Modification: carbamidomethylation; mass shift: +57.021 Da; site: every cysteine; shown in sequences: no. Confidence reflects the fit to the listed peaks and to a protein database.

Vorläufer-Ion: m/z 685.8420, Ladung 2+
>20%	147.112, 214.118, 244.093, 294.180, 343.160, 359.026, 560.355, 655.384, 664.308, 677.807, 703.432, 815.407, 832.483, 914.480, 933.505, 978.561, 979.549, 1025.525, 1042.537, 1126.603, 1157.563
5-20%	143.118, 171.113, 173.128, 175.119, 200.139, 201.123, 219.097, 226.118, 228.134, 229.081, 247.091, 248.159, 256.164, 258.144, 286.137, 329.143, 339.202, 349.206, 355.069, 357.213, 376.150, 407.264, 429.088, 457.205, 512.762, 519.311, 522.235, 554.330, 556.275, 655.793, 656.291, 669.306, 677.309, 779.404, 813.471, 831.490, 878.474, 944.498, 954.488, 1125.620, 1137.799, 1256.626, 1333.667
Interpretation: [+43.0058]-AVDQVCTFLFK - very strong, 99%
Calculated mass: 1369.6700 Da | Precursor mass error: -0.4 ppm | Explained intensity: 49% | Bonds covered: 10 of 10 | Order not shown by the fragments: none
Assignments: 147.11 y1, 200.14 int(QV-CO), 214.12 b2, 228.13 int(QV), 244.09 int(DQ), 294.18 y2, 329.14 b3, 343.16 int(VDQ), 407.26 y3, 457.21 b4, 512.76 y8-H2O++, 522.24 int(CTFL), 554.33 y4, 556.28 b5, 655.38 y5, 815.41 y6, 914.48 y7, 1025.53 y8-NH3, 1042.54 y8, 1157.56 y9, 1256.63 y10

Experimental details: The material is from Homo sapiens. Recorded for this sample: strain: NB4; material: cells; medium: RPMI-1640; method: label-free nanoLC-MS/MS, Q Exactive, Top10 HCD. Proteins were proteolysed with trypsin. Peptide fragmentation: HCD.